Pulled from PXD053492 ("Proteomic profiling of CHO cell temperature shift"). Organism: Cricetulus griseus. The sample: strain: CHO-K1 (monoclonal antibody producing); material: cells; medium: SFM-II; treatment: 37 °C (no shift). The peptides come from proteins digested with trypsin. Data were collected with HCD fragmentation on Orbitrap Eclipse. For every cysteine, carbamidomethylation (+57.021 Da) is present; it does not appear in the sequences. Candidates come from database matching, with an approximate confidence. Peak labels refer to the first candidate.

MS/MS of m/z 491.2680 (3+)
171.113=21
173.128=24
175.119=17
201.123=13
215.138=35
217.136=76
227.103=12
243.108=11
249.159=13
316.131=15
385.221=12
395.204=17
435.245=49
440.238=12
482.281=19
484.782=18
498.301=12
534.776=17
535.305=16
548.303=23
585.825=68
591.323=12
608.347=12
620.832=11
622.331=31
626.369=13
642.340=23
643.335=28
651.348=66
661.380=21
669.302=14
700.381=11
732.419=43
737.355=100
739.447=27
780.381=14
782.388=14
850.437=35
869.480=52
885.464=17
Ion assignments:
y5: 548.303
y6 +I: 661.380
y7 +A: 732.419
y8 +H: 869.480
y8++: 435.245
y9++ +V: 484.782
y10++ +T: 535.305
y11++ +T: 585.825
y12++ +M: 651.348
b2 +GL: 171.113
y12-H2O++: 642.340
Ranking:
1. GLMTTVHAITATQK | 0.99
Modified residues: none
Chemical formula: C63H110N18O20S
Monoisotopic mass: 1470.7864 Da
Precursor mass error: -2.9 ppm
Intensity explained: 38%
Cleavage: one end was not made by the enzyme
Residues whose order the peaks leave open: G1-L2, T10-K14